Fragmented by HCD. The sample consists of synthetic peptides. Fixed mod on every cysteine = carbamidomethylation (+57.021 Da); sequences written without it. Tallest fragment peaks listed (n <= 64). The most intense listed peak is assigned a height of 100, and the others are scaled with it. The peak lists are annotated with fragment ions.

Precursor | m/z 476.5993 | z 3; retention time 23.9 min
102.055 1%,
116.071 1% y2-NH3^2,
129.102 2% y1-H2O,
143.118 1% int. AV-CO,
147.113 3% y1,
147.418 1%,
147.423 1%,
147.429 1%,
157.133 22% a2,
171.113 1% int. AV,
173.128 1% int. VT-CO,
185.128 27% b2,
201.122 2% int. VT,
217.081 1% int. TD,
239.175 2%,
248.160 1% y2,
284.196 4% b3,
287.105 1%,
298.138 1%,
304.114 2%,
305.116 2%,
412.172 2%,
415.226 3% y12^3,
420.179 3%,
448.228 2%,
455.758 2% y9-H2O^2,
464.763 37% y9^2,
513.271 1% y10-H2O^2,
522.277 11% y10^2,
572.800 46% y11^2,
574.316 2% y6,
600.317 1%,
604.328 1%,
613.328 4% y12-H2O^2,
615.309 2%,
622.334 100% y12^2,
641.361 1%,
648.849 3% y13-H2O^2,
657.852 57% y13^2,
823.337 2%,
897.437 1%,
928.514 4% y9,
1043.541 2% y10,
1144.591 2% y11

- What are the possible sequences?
  LAVTDPTRPGATTK
Certainty: 99%
Could also be: n/a